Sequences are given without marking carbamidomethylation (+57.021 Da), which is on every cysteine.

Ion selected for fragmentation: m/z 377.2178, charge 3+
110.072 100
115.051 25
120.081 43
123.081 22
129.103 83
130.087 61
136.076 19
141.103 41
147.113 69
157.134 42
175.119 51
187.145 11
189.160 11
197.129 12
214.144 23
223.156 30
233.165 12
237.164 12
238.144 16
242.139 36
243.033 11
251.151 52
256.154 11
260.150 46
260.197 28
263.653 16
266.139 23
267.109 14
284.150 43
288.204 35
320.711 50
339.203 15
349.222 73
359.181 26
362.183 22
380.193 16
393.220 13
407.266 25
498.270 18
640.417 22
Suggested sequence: HLETK(gg)FLK
Confidence: very strong, 99%
Calculated mass: 1128.6291 Da
Precursor mass error: +2.1 ppm
Share of listed intensity explained: 41%
Bonds covered: 5 of 7
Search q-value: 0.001
Ion assignments: 110.072 H immonium, 120.081 F immonium, 129.103 y1-H2O, 130.087 y1-NH3, 147.113 y1, 223.156 a2, 251.151 b2, 260.197 y2, 362.183 b3-H2O, 380.193 b3, 407.266 y3

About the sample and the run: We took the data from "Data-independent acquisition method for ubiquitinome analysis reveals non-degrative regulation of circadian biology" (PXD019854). Source organism: Homo sapiens. The sample: strain: U2OS; material: cells; treatment: MG132 (proteasome inhibitor); dose: 10 µM; time: 4 h; medium: DMEM with 10% fetal bovine serum; extract: diGly (K-ε-GG) antibody enrichment; fraction: pool P1. Digestion was done with trypsin. Peptides were fragmented with HCD and the spectra were recorded on Q Exactive.